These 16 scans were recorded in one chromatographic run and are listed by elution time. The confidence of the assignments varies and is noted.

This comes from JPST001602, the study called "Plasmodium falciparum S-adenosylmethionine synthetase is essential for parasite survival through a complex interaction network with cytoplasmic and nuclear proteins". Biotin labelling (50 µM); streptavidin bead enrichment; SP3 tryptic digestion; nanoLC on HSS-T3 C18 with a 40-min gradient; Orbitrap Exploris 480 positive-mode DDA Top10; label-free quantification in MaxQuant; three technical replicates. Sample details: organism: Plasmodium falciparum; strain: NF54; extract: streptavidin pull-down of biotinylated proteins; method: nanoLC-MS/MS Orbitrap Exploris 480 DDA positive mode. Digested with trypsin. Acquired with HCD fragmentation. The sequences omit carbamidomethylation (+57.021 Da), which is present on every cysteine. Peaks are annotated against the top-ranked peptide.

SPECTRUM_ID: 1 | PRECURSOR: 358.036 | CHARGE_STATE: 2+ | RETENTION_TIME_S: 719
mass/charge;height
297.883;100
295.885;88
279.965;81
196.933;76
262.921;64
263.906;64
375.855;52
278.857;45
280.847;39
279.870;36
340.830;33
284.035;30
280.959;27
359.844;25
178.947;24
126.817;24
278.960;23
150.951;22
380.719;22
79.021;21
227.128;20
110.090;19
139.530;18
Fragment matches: none
Possible sequences: unassigned
Neutral mass: 714.057 Da

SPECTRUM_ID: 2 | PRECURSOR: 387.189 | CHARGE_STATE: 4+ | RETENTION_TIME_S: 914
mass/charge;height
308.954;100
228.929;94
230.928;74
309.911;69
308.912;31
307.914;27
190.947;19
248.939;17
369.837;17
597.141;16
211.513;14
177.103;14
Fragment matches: none
Possible sequences: none found
Neutral mass: 1544.727 Da

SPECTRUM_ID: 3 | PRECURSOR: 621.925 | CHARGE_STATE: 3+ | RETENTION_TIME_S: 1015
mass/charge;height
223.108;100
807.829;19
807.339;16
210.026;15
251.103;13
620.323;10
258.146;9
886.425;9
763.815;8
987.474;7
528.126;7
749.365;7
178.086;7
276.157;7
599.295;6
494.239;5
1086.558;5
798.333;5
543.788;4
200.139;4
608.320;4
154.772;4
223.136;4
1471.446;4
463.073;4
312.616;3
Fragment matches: none
Possible sequences: no reliable match
Neutral mass: 1862.753 Da

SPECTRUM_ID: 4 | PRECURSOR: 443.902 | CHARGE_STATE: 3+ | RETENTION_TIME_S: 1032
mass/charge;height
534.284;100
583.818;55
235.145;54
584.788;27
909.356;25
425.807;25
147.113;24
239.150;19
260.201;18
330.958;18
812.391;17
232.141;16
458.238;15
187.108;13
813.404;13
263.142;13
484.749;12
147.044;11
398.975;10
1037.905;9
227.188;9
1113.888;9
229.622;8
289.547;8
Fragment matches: none
Possible sequences: not identified
Neutral mass: 1328.684 Da

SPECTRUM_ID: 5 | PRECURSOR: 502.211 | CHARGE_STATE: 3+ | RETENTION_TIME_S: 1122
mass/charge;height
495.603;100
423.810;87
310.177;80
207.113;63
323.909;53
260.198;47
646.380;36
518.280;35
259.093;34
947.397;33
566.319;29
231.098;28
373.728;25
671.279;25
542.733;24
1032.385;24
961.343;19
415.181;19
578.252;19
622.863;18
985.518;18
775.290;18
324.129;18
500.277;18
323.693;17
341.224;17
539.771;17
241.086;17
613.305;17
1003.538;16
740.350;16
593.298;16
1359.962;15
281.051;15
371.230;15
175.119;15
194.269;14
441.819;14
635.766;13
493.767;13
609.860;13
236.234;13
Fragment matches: [(310.177, "y2"), (947.397, "y7"), (542.733, "y8++"), (578.252, "y9++"), (635.766, "y10++"), (671.279, "y11++"), (207.113, "a2"), (324.129, "DAH internal")]
Possible sequences:
- YADAHNCTFDYK (95%)
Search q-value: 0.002; Neutral mass: 1503.611 Da

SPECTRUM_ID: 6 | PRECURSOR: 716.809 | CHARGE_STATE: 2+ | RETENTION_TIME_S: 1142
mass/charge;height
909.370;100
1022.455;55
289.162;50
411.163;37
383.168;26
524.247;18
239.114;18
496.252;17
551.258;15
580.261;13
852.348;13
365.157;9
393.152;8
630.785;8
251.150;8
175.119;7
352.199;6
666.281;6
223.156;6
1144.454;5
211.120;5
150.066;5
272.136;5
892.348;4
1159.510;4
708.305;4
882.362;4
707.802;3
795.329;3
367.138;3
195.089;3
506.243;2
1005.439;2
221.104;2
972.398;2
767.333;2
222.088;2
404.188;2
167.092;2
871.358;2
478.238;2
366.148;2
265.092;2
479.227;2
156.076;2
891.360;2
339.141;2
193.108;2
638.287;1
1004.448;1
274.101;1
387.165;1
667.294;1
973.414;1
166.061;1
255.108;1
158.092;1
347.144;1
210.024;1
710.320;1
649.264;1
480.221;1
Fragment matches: none
Possible sequences: not identified
Neutral mass: 1431.603 Da

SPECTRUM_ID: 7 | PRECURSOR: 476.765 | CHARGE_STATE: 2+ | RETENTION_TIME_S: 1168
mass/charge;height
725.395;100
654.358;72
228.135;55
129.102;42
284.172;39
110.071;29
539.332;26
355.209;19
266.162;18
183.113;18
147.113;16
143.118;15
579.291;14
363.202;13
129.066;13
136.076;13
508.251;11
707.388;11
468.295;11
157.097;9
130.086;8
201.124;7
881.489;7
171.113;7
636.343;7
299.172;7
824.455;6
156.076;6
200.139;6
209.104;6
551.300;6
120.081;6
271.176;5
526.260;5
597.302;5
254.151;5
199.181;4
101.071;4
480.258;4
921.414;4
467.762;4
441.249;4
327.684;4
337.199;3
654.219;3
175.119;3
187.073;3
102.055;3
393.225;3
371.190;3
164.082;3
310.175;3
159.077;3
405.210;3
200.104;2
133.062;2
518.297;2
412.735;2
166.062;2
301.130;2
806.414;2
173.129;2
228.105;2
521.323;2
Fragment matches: none
Possible sequences: no confident match
Neutral mass: 951.515 Da

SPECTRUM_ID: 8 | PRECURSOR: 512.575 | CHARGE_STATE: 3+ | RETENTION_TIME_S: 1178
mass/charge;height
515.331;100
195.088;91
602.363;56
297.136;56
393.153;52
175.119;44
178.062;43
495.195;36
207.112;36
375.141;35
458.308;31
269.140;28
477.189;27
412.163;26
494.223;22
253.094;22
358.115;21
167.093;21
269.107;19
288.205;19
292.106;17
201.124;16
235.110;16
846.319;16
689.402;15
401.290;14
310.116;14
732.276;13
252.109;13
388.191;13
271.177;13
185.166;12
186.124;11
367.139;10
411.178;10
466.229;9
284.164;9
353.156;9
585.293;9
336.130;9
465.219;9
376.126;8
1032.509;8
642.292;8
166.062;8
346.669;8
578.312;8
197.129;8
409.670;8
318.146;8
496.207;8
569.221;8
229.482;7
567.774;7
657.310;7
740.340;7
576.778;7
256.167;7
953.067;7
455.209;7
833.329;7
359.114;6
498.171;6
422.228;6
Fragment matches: none
Possible sequences: not identified
Neutral mass: 1534.703 Da
Several fragments fit a peptide of similar m/z: YAMHNDNSSGGLIR, charge 3, m/z 512.24; its peaks: y1 175.119, b2 235.110, y2 288.205, y3 401.290, y4 458.308, y5 515.331, y6 602.363, b6 732.276, b7 846.319, y10 1032.509

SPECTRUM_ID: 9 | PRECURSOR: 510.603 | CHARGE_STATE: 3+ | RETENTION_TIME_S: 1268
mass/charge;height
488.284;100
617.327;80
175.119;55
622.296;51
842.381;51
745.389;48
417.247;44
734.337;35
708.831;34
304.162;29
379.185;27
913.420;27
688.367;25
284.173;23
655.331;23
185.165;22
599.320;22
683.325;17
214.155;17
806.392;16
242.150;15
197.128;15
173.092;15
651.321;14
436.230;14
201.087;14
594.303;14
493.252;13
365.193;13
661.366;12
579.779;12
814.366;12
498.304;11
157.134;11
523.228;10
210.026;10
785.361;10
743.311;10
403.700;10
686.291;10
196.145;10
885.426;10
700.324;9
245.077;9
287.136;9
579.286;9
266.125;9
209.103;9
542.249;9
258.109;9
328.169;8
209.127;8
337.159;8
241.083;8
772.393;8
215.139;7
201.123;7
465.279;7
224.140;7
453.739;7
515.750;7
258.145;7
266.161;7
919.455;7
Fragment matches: [(284.173, "y2"), (498.304, "y4"), (661.366, "y5"), (919.455, "y7"), (242.150, "b2"), (266.161, "y2-H2O"), (772.393, "y6-H2O"), (515.750, "y8-NH3++"), (579.286, "y9-H2O++"), (579.779, "y9-NH3++"), (224.140, "b2-H2O"), (465.279, "b4-H2O"), (214.155, "a2")]
Possible sequences:
- QIIQQEEYTIHK (80%)
Neutral mass: 1528.787 Da

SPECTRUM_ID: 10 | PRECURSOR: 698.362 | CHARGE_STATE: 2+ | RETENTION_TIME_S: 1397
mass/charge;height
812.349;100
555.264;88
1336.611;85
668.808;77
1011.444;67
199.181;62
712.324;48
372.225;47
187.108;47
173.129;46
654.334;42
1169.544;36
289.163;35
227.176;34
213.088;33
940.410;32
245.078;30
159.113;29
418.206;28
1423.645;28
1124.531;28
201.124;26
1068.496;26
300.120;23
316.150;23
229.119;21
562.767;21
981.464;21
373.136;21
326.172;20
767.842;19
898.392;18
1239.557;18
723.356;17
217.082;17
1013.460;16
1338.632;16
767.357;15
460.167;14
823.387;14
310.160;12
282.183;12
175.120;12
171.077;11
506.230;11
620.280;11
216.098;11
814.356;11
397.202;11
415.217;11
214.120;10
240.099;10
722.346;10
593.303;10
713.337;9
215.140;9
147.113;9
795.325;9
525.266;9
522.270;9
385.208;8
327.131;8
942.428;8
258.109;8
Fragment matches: [(175.120, "y1"), (289.163, "y2"), (418.206, "y3"), (555.264, "y4"), (229.119, "b2"), (201.124, "a2")]
Possible sequences:
- LDNVRKDHENR (65%)
Neutral mass: 1394.709 Da

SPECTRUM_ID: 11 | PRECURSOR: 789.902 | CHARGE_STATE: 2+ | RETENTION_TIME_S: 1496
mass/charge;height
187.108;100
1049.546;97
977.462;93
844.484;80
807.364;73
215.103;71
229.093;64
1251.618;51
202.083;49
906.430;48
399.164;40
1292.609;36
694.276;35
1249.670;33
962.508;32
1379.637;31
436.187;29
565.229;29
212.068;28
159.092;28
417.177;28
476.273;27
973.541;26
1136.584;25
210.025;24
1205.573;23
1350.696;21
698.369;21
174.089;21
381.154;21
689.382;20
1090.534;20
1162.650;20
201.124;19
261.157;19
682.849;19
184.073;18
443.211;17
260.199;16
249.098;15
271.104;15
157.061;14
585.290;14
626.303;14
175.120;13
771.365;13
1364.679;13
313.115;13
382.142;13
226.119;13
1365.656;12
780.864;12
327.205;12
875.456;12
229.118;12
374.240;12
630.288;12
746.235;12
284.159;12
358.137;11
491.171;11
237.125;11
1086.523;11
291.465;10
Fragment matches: [(476.273, "y4"), (689.382, "y6"), (962.508, "y9"), (1049.546, "y10"), (1162.650, "y11"), (1249.670, "y12"), (1350.696, "y13"), (229.093, "b2"), (417.177, "b4"), (212.068, "b2-NH3"), (313.115, "b3-NH3"), (399.164, "b4-H2O"), (1086.523, "b11-NH3")]
Possible sequences:
- NNTSISSSVNVTLDK (95%)
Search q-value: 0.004; Neutral mass: 1577.789 Da
Another precursor seems to contribute: NSSSDIAVLEECEK, charge 2, m/z 790.86; its peaks: b2 202.083, y3 436.187, b5 491.171, y4 565.229, y5 694.276, y7 906.430, y8 977.462, y10 1205.573, y11 1292.609, y12 1379.637

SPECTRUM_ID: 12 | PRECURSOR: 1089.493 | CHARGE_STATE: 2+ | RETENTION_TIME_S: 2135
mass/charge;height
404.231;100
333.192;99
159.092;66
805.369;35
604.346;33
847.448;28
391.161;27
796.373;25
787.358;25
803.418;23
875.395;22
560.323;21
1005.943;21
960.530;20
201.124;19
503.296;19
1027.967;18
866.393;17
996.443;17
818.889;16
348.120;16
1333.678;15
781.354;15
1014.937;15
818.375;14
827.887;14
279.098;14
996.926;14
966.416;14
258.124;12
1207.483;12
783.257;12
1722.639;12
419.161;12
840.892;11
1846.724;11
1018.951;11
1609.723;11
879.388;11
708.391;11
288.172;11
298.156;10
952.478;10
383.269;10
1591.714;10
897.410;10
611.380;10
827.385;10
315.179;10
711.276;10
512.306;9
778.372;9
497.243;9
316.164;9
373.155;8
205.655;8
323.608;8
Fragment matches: none
Possible sequences: no peptide assigned
Neutral mass: 2176.971 Da

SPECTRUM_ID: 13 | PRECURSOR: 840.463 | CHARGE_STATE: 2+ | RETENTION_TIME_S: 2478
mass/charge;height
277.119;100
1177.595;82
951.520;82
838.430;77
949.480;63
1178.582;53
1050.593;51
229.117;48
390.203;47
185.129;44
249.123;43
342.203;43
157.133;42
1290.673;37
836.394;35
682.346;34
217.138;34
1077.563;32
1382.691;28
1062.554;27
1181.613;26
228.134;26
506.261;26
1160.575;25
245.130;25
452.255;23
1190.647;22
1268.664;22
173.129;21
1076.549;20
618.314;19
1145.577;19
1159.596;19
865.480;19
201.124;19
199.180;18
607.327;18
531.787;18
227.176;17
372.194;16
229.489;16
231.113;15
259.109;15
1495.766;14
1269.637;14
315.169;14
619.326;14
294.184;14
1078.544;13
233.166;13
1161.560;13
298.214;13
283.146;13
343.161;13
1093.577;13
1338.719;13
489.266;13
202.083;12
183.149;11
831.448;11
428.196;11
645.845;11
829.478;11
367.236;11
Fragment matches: none
Possible sequences: unidentified
Neutral mass: 1678.911 Da
Several fragments fit a peptide of similar m/z: EFLIDILNDMSNKK, charge 2, m/z 840.44; its peaks: b2 277.119, b3 390.203, y5 607.327, b5 618.314, y7 836.394, y8 949.480, y9 1062.554, y10 1177.595, y11 1290.673

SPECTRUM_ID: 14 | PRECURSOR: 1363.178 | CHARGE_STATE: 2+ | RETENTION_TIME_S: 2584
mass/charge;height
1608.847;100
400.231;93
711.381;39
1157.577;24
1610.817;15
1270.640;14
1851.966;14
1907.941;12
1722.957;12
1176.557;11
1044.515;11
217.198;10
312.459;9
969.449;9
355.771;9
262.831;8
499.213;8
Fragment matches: none
Possible sequences: unknown
Neutral mass: 2724.341 Da

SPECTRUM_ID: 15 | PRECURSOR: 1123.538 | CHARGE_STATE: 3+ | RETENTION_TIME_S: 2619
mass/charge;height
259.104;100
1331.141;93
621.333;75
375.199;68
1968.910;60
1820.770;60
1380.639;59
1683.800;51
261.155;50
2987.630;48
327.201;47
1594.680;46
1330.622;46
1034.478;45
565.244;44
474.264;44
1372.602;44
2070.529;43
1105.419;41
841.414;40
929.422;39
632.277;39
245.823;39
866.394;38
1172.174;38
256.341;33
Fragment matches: [(261.155, "y2"), (375.199, "y3"), (474.264, "y4"), (621.333, "y5"), (841.414, "y7"), (1968.910, "y17"), (1330.622, "y23++"), (259.104, "b3"), (327.201, "NVI internal")]
Possible sequences:
- NSGFGFVSYDNVISAQHAIQFMNGYFVNNK (90%)
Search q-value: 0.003; Neutral mass: 3367.592 Da

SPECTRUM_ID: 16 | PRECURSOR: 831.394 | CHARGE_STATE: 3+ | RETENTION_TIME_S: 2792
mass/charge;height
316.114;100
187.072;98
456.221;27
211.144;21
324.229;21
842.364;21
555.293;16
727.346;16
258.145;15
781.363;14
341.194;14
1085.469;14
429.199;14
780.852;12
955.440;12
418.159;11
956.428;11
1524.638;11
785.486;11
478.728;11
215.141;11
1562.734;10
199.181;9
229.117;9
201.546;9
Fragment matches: none
Possible sequences: no confident match
Neutral mass: 2491.160 Da